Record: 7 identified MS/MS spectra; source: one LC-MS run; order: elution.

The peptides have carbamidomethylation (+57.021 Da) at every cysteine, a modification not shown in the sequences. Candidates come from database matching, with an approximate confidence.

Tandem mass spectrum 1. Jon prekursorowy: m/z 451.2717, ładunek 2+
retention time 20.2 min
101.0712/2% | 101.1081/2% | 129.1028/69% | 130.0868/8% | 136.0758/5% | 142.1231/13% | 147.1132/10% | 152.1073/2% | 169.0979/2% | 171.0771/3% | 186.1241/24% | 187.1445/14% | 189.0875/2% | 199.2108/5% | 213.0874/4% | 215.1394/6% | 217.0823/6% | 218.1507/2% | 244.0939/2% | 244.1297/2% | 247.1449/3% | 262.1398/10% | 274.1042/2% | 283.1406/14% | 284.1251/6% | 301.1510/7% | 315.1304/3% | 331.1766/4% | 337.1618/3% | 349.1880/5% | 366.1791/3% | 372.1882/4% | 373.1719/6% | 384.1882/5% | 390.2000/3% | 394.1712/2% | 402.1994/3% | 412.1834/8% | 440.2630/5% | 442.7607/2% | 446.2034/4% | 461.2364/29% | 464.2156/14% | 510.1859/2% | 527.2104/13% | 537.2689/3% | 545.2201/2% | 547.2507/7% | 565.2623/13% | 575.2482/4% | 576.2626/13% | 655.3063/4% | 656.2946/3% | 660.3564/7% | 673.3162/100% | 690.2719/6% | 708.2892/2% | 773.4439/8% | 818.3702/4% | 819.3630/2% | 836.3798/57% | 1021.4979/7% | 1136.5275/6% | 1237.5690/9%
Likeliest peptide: KIEEALAK (prob. 90%)
What each peak is:
101.0712/2% ? | 101.1081/2% a1 | 129.1028/69% y1-H2O | 130.0868/8% y1-NH3 | 136.0758/5% ? | 142.1231/13% ? | 147.1132/10% y1 | 152.1073/2% ? | 169.0979/2% ? | 171.0771/3% ? | 186.1241/24% ? | 187.1445/14% ? | 189.0875/2% ? | 199.2108/5% ? | 213.0874/4% ? | 215.1394/6% ? | 217.0823/6% ? | 218.1507/2% y2 | 244.0939/2% ? | 244.1297/2% ? | 247.1449/3% ? | 262.1398/10% ? | 274.1042/2% ? | 283.1406/14% ? | 284.1251/6% ? | 301.1510/7% ? | 315.1304/3% ? | 331.1766/4% ? | 337.1618/3% ? | 349.1880/5% ? | 366.1791/3% ? | 372.1882/4% ? | 373.1719/6% ? | 384.1882/5% ? | 390.2000/3% ? | 394.1712/2% ? | 402.1994/3% ? | 412.1834/8% ? | 440.2630/5% ? | 442.7607/2% p-NH3++ | 446.2034/4% ? | 461.2364/29% ? | 464.2156/14% ? | 510.1859/2% ? | 527.2104/13% ? | 537.2689/3% ? | 545.2201/2% ? | 547.2507/7% ? | 565.2623/13% ? | 575.2482/4% ? | 576.2626/13% ? | 655.3063/4% ? | 656.2946/3% ? | 660.3564/7% y6 | 673.3162/100% ? | 690.2719/6% ? | 708.2892/2% ? | 773.4439/8% y7 | 818.3702/4% ? | 819.3630/2% ? | 836.3798/57% ? | 1021.4979/7% ? | 1136.5275/6% ? | 1237.5690/9% ?

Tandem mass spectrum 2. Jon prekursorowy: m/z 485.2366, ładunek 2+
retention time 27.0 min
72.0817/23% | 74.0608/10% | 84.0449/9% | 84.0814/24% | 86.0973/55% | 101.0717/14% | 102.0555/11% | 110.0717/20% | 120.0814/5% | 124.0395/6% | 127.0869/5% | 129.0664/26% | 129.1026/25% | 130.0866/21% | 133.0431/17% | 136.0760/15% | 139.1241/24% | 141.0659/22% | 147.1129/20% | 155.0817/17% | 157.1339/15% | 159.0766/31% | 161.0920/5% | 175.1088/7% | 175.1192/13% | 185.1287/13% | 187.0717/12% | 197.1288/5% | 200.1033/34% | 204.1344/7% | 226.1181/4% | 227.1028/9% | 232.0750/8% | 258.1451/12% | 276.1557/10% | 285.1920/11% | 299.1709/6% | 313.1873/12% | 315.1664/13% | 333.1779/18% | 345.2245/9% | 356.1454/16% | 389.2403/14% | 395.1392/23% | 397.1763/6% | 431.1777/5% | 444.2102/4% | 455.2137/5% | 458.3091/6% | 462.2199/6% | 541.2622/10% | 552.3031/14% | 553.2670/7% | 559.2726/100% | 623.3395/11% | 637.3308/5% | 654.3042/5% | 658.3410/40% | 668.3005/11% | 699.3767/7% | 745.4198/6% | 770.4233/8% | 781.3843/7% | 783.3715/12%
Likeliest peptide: TSLDTNYR (prob. 90%)
What each peak is:
72.0817/23% ? | 74.0608/10% a1 | 84.0449/9% ? | 84.0814/24% ? | 86.0973/55% immonium L/I | 101.0717/14% ? | 102.0555/11% ? | 110.0717/20% ? | 120.0814/5% ? | 124.0395/6% ? | 127.0869/5% ? | 129.0664/26% ? | 129.1026/25% ? | 130.0866/21% ? | 133.0431/17% ? | 136.0760/15% immonium Y | 139.1241/24% ? | 141.0659/22% ? | 147.1129/20% ? | 155.0817/17% ? | 157.1339/15% ? | 159.0766/31% ? | 161.0920/5% a2 | 175.1088/7% ? | 175.1192/13% y1 | 185.1287/13% ? | 187.0717/12% ? | 197.1288/5% ? | 200.1033/34% ? | 204.1344/7% ? | 226.1181/4% ? | 227.1028/9% ? | 232.0750/8% ? | 258.1451/12% ? | 276.1557/10% ? | 285.1920/11% ? | 299.1709/6% ? | 313.1873/12% ? | 315.1664/13% ? | 333.1779/18% ? | 345.2245/9% ? | 356.1454/16% ? | 389.2403/14% ? | 395.1392/23% ? | 397.1763/6% ? | 431.1777/5% ? | 444.2102/4% ? | 455.2137/5% ? | 458.3091/6% ? | 462.2199/6% ? | 541.2622/10% ? | 552.3031/14% ? | 553.2670/7% y4 | 559.2726/100% ? | 623.3395/11% ? | 637.3308/5% ? | 654.3042/5% ? | 658.3410/40% ? | 668.3005/11% y5 | 699.3767/7% ? | 745.4198/6% ? | 770.4233/8% ? | 781.3843/7% y6 | 783.3715/12% ?
Likely interfering peptide: GAAIVPEEGK, charge 2, m/z 485.77; its peaks: 129.0664 (b2) | 147.1129 (y1) | 200.1033 (b3) | 204.1344 (y2) | 313.1873 (b4) | 333.1779 (y3) | 462.2199 (y4) | 559.2726 (y5) | 658.3410 (y6)

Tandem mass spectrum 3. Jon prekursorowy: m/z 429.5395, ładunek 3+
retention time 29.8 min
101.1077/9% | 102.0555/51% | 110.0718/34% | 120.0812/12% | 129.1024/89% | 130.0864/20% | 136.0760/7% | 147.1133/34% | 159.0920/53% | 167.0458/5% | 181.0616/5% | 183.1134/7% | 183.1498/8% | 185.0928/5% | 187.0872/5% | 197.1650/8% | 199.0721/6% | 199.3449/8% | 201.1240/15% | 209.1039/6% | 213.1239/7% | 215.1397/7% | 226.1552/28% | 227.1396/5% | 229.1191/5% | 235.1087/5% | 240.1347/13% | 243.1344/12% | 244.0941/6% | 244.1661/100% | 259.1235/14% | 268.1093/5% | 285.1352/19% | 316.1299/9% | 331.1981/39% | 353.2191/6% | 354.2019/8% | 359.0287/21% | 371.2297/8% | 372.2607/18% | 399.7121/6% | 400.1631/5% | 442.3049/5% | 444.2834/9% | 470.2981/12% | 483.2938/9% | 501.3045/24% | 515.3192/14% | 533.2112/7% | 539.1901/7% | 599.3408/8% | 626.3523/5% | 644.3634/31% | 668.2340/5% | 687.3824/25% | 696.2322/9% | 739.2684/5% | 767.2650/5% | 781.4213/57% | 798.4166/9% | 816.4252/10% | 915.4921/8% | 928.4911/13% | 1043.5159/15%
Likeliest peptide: NEDFHEAISPK (prob. 99%)
What each peak is:
101.1077/9% immonium K | 102.0555/51% immonium E | 110.0718/34% immonium H | 120.0812/12% immonium F | 129.1024/89% y1-H2O | 130.0864/20% y1-NH3 | 136.0760/7% ? | 147.1133/34% y1 | 159.0920/53% ? | 167.0458/5% ? | 181.0616/5% ? | 183.1134/7% ? | 183.1498/8% ? | 185.0928/5% ? | 187.0872/5% ? | 197.1650/8% ? | 199.0721/6% ? | 199.3449/8% ? | 201.1240/15% ? | 209.1039/6% ? | 213.1239/7% ? | 215.1397/7% ? | 226.1552/28% y2-H2O | 227.1396/5% y2-NH3 | 229.1191/5% ? | 235.1087/5% ? | 240.1347/13% ? | 243.1344/12% ? | 244.0941/6% b2 | 244.1661/100% y2 | 259.1235/14% ? | 268.1093/5% ? | 285.1352/19% ? | 316.1299/9% ? | 331.1981/39% y3 | 353.2191/6% ? | 354.2019/8% ? | 359.0287/21% ? | 371.2297/8% ? | 372.2607/18% ? | 399.7121/6% ? | 400.1631/5% internal DFH | 442.3049/5% ? | 444.2834/9% y4 | 470.2981/12% ? | 483.2938/9% ? | 501.3045/24% ? | 515.3192/14% y5 | 533.2112/7% ? | 539.1901/7% ? | 599.3408/8% ? | 626.3523/5% y6-H2O | 644.3634/31% y6 | 668.2340/5% ? | 687.3824/25% ? | 696.2322/9% ? | 739.2684/5% ? | 767.2650/5% ? | 781.4213/57% y7 | 798.4166/9% ? | 816.4252/10% ? | 915.4921/8% ? | 928.4911/13% y8 | 1043.5159/15% y9
Likely interfering peptide: KIEVEWEKPK, charge 3, m/z 429.24; its peaks: 371.2297 (b3) | 372.2607 (y3) | 470.2981 (b4) | 501.3045 (y4) | 599.3408 (b5) | 687.3824 (y5) | 816.4252 (y6) | 915.4921 (y7)

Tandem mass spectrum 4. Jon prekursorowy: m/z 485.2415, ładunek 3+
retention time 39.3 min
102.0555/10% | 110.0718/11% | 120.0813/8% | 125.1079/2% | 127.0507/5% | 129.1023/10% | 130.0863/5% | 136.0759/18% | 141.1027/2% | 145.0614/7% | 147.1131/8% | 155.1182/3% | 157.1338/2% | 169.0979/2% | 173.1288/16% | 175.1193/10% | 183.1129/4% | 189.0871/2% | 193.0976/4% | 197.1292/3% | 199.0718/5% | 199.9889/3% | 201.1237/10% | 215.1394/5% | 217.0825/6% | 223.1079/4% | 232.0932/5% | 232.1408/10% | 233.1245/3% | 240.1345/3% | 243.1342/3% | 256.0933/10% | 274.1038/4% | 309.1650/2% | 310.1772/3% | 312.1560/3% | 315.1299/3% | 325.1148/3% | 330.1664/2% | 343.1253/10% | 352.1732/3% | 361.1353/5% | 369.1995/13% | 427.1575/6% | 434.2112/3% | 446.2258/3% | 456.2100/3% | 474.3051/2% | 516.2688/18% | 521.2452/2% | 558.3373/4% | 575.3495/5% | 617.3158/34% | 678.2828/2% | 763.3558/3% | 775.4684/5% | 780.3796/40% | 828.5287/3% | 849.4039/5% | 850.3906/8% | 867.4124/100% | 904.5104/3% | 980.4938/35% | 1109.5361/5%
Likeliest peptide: LSGSELSYTFHGR (prob. 99%)
What each peak is:
102.0555/10% immonium E | 110.0718/11% immonium H | 120.0813/8% immonium F | 125.1079/2% ? | 127.0507/5% internal SG-H2O | 129.1023/10% ? | 130.0863/5% ? | 136.0759/18% immonium Y | 141.1027/2% ? | 145.0614/7% internal SG | 147.1131/8% ? | 155.1182/3% ? | 157.1338/2% ? | 169.0979/2% ? | 173.1288/16% a2 | 175.1193/10% y1 | 183.1129/4% b2-H2O | 189.0871/2% internal SE-CO | 193.0976/4% ? | 197.1292/3% ? | 199.0718/5% internal SE-H2O | 199.9889/3% ? | 201.1237/10% b2 | 215.1394/5% internal EL-CO | 217.0825/6% internal SE | 223.1079/4% ? | 232.0932/5% internal SGS | 232.1408/10% y2 | 233.1245/3% ? | 240.1345/3% b3-H2O | 243.1342/3% internal EL | 256.0933/10% internal GSE-H2O | 274.1038/4% internal GSE | 309.1650/2% y5++ | 310.1772/3% ? | 312.1560/3% internal SEL-H2O | 315.1299/3% ? | 325.1148/3% ? | 330.1664/2% internal SEL | 343.1253/10% ? | 352.1732/3% y3-NH3 | 361.1353/5% internal SGSE | 369.1995/13% y3 | 427.1575/6% ? | 434.2112/3% y7++ | 446.2258/3% ? | 456.2100/3% b5-H2O | 474.3051/2% ? | 516.2688/18% y4 | 521.2452/2% ? | 558.3373/4% ? | 575.3495/5% ? | 617.3158/34% y5 | 678.2828/2% ? | 763.3558/3% y6-NH3 | 775.4684/5% ? | 780.3796/40% y6 | 828.5287/3% ? | 849.4039/5% y7-H2O | 850.3906/8% y7-NH3 | 867.4124/100% y7 | 904.5104/3% ? | 980.4938/35% y8 | 1109.5361/5% y9

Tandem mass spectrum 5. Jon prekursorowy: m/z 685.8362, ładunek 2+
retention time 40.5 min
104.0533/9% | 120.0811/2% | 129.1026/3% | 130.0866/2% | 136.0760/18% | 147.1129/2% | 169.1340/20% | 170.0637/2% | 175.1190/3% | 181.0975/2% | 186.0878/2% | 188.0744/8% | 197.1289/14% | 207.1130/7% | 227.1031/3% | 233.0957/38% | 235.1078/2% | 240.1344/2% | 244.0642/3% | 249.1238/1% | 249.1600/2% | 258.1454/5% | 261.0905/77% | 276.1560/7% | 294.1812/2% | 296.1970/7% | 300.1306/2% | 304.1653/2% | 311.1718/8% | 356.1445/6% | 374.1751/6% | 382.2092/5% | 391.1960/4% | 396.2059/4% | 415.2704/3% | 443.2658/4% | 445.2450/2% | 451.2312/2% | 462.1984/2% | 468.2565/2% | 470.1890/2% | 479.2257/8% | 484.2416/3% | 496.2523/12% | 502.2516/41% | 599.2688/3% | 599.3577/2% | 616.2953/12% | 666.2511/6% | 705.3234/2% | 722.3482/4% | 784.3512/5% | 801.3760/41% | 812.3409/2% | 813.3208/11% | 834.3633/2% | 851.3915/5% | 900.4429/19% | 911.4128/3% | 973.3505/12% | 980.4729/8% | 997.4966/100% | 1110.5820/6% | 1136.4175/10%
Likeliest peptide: MEIPVNANPEEK (prob. 99%)
What each peak is:
104.0533/9% immonium M | 120.0811/2% ? | 129.1026/3% y1-H2O | 130.0866/2% y1-NH3 | 136.0760/18% ? | 147.1129/2% y1 | 169.1340/20% internal PV-CO | 170.0637/2% ? | 175.1190/3% ? | 181.0975/2% ? | 186.0878/2% internal NA | 188.0744/8% ? | 197.1289/14% internal PV | 207.1130/7% ? | 227.1031/3% internal PE | 233.0957/38% a2 | 235.1078/2% ? | 240.1344/2% ? | 244.0642/3% ? | 249.1238/1% ? | 249.1600/2% ? | 258.1454/5% y2-H2O | 261.0905/77% b2 | 276.1560/7% y2 | 294.1812/2% ? | 296.1970/7% ? | 300.1306/2% internal NAN | 304.1653/2% ? | 311.1718/8% internal PVN | 356.1445/6% internal PEE | 374.1751/6% b3 | 382.2092/5% internal PVNA | 391.1960/4% ? | 396.2059/4% ? | 415.2704/3% ? | 443.2658/4% ? | 445.2450/2% ? | 451.2312/2% ? | 462.1984/2% ? | 468.2565/2% ? | 470.1890/2% internal NPEE | 479.2257/8% ? | 484.2416/3% y4-H2O | 496.2523/12% internal PVNAN | 502.2516/41% y4 | 599.2688/3% y5-NH3 | 599.3577/2% ? | 616.2953/12% y5 | 666.2511/6% ? | 705.3234/2% ? | 722.3482/4% ? | 784.3512/5% y7-NH3 | 801.3760/41% y7 | 812.3409/2% ? | 813.3208/11% ? | 834.3633/2% ? | 851.3915/5% ? | 900.4429/19% y8 | 911.4128/3% ? | 973.3505/12% ? | 980.4729/8% y9-NH3 | 997.4966/100% y9 | 1110.5820/6% y10 | 1136.4175/10% ?
Likely interfering peptide: AYYCFCDSER, charge 2, m/z 685.76; its peaks: 175.1190 (y1) | 235.1078 (b2) | 391.1960 (y3) | 666.2511 (y5) | 813.3208 (y6) | 973.3505 (y7) | 1136.4175 (y8)

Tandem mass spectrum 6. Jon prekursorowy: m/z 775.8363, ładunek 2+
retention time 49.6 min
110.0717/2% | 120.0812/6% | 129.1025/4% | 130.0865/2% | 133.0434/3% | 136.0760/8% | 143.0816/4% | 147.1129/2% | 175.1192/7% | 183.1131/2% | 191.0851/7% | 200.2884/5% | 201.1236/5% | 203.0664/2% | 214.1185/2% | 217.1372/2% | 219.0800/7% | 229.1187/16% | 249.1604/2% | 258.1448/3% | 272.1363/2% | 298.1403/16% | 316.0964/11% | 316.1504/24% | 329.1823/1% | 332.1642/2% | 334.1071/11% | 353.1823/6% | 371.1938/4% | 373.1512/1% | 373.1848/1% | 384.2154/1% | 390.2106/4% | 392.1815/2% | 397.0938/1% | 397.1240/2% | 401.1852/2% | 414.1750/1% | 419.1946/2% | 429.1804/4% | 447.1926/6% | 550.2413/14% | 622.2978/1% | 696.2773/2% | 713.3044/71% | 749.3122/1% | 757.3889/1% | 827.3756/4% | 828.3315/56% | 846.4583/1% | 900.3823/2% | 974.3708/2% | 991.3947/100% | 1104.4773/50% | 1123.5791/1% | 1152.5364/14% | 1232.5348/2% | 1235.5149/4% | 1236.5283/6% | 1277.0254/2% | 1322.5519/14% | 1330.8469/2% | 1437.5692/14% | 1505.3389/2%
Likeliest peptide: IDSMLYDYCTNR (prob. 99%)
What each peak is:
110.0717/2% ? | 120.0812/6% ? | 129.1025/4% ? | 130.0865/2% ? | 133.0434/3% immonium C(cam) | 136.0760/8% immonium Y | 143.0816/4% ? | 147.1129/2% ? | 175.1192/7% y1 | 183.1131/2% ? | 191.0851/7% internal SM-CO | 200.2884/5% ? | 201.1236/5% a2 | 203.0664/2% internal DS | 214.1185/2% ? | 217.1372/2% ? | 219.0800/7% internal SM | 229.1187/16% b2 | 249.1604/2% ? | 258.1448/3% ? | 272.1363/2% y2-NH3 | 298.1403/16% b3-H2O | 316.0964/11% internal DSM-H2O | 316.1504/24% b3 | 329.1823/1% ? | 332.1642/2% internal SML | 334.1071/11% internal DSM | 353.1823/6% ? | 371.1938/4% ? | 373.1512/1% ? | 373.1848/1% y3-NH3 | 384.2154/1% ? | 390.2106/4% y3 | 392.1815/2% internal LYD | 397.0938/1% ? | 397.1240/2% ? | 401.1852/2% ? | 414.1750/1% ? | 419.1946/2% a4 | 429.1804/4% b4-H2O | 447.1926/6% b4 | 550.2413/14% y4 | 622.2978/1% ? | 696.2773/2% y5-NH3 | 713.3044/71% y5 | 749.3122/1% ? | 757.3889/1% ? | 827.3756/4% ? | 828.3315/56% y6 | 846.4583/1% ? | 900.3823/2% ? | 974.3708/2% y7-NH3 | 991.3947/100% y7 | 1104.4773/50% y8 | 1123.5791/1% ? | 1152.5364/14% ? | 1232.5348/2% ? | 1235.5149/4% y9 | 1236.5283/6% ? | 1277.0254/2% ? | 1322.5519/14% y10 | 1330.8469/2% ? | 1437.5692/14% y11 | 1505.3389/2% ?
Likely interfering peptide: SAVAAPIDSIYCER, charge 2, m/z 776.38; its peaks: 258.1448 (b3) | 329.1823 (b4) | 827.3756 (y6) | 1152.5364 (y9)

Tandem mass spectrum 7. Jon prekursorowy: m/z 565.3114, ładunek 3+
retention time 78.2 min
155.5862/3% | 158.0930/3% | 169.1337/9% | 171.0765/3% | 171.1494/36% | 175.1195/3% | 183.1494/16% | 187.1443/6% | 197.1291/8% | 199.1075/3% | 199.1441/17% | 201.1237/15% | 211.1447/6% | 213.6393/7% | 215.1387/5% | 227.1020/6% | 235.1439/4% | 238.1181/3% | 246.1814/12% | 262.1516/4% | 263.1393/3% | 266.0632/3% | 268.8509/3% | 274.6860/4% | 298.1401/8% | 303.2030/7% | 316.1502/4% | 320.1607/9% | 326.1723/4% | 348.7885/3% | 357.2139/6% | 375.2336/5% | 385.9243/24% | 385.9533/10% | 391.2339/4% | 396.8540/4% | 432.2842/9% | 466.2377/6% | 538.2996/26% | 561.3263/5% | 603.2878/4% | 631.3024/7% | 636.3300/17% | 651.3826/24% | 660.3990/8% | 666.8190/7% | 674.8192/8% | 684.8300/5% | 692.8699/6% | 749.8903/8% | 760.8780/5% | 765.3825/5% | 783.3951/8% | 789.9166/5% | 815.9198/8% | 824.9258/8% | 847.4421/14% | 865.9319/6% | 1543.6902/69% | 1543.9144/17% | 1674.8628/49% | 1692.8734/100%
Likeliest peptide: ITPEIFDNLLYLSR (prob. 90%)
What each peak is:
155.5862/3% ? | 158.0930/3% y1-NH3 | 169.1337/9% ? | 171.0765/3% ? | 171.1494/36% ? | 175.1195/3% y1 | 183.1494/16% ? | 187.1443/6% a2 | 197.1291/8% b2-H2O | 199.1075/3% ? | 199.1441/17% ? | 201.1237/15% ? | 211.1447/6% ? | 213.6393/7% ? | 215.1387/5% b2 | 227.1020/6% ? | 235.1439/4% ? | 238.1181/3% ? | 246.1814/12% ? | 262.1516/4% y2 | 263.1393/3% ? | 266.0632/3% ? | 268.8509/3% ? | 274.6860/4% ? | 298.1401/8% ? | 303.2030/7% ? | 316.1502/4% ? | 320.1607/9% ? | 326.1723/4% ? | 348.7885/3% ? | 357.2139/6% ? | 375.2336/5% y3 | 385.9243/24% ? | 385.9533/10% ? | 391.2339/4% ? | 396.8540/4% ? | 432.2842/9% ? | 466.2377/6% ? | 538.2996/26% y4 | 561.3263/5% ? | 603.2878/4% ? | 631.3024/7% ? | 636.3300/17% ? | 651.3826/24% y5 | 660.3990/8% ? | 666.8190/7% ? | 674.8192/8% ? | 684.8300/5% ? | 692.8699/6% ? | 749.8903/8% ? | 760.8780/5% ? | 765.3825/5% ? | 783.3951/8% ? | 789.9166/5% ? | 815.9198/8% ? | 824.9258/8% ? | 847.4421/14% ? | 865.9319/6% ? | 1543.6902/69% ? | 1543.9144/17% ? | 1674.8628/49% ? | 1692.8734/100% ?

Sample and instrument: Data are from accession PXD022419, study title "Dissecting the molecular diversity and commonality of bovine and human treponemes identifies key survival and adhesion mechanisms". Conditions of this sample: organism: Treponema phagedenis; material: cell pellet. enzyme=trypsin. Instrument: Q Exactive.